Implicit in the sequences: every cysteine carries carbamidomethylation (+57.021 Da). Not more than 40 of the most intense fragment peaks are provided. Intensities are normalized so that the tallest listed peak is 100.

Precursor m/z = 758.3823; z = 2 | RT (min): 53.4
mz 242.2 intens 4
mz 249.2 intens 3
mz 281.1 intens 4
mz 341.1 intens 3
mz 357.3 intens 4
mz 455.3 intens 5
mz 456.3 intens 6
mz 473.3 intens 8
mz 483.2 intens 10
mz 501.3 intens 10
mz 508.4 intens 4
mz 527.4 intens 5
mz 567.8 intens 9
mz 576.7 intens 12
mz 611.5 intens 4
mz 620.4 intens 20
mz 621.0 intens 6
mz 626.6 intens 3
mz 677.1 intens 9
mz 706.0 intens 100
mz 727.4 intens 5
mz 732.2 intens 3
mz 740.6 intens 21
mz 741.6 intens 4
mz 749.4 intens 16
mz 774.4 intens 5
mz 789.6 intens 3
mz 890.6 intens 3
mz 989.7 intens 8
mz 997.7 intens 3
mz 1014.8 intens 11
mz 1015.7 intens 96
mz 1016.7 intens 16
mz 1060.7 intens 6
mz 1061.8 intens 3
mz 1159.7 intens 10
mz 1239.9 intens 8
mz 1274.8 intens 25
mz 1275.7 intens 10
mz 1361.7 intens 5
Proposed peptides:
1) YLSHPEYVAVDSK[Label:13C(6)15N(2)], very strong
Calculated monoisotopic mass: 1514.7497 Da; Backbone bonds with an ion: 10 of 12
Peak identities: [(242.2, "y2"), (249.2, "a2"), (357.3, "y3"), (456.3, "y4"), (473.3, "a4"), (483.2, "b4-H2O"), (501.3, "b4"), (508.4, "y9^2"), (527.4, "y5"), (611.5, "y11-H2O^2"), (620.4, "y11^2"), (626.6, "y6"), (677.1, "y12^2"), (727.4, "b6"), (749.4, "precursor-H2O^2"), (789.6, "y7"), (890.6, "b7"), (989.7, "b8"), (997.7, "y9-H2O"), (1015.7, "y9"), (1016.7, "y9 13C"), (1060.7, "b9"), (1061.8, "b9 13C"), (1159.7, "b10"), (1239.9, "y11"), (1274.8, "b11"), (1275.7, "b11 13C"), (1361.7, "b12")]

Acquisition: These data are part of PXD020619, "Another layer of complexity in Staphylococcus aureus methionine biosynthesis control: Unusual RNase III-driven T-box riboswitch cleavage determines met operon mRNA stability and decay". Sample from Staphylococcus aureus subsp. aureus str. Newman. Digested with trypsin. Fragmentation = CID. MS2 resolution: low (0.5 m/z tolerance).